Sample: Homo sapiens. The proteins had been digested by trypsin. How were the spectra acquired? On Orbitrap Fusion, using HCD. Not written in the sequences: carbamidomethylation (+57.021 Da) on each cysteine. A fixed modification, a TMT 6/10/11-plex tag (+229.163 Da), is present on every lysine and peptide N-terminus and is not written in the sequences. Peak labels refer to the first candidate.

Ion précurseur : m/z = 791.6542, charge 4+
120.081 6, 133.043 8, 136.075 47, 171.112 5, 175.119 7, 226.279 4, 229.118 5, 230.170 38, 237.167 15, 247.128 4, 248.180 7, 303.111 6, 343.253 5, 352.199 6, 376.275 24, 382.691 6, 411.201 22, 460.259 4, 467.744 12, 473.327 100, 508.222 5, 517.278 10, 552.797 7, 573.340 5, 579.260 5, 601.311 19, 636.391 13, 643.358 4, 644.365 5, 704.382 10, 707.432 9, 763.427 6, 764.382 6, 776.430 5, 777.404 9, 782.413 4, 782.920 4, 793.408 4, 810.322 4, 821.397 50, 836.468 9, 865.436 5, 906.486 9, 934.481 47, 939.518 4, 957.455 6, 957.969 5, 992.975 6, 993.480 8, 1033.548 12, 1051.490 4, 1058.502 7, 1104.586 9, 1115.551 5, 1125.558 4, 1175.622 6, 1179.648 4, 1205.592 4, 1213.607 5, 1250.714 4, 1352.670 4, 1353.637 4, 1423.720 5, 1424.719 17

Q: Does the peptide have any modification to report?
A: No modification to report.

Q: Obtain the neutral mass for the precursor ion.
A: Mass (neutral) 3162.588 Da, computed as (m/z − 1.00728) × 4.

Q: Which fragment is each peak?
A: imm C(cam) = 133.043 | imm Y = 136.075 | int. GL = 171.112 | int. VE = 229.118 | whole tag = 230.170 | y2 2+ = 237.167 | int. AAC = 303.111 | y1 = 376.275 | y2 = 473.327 | b4 = 601.311 | y3 = 636.391 | y4 = 707.432 | b5 = 764.382 | b6 = 821.397 | y5 = 836.468 | a7 = 906.486 | b7 = 934.481 | b18 2+ = 957.455 | b19 2+ = 992.975 | b19 2+ M+1 = 993.480 | b8 = 1033.548 | b20 2+ = 1058.502 | b9 = 1104.586 | b10 = 1175.622

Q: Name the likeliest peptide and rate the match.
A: {"EGGQYGLVAACAAGGQGHAMIVEAYPK": "99%"}

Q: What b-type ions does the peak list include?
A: b4, b5, b6, b7, b8, b9, b10, b18, b19 and b20.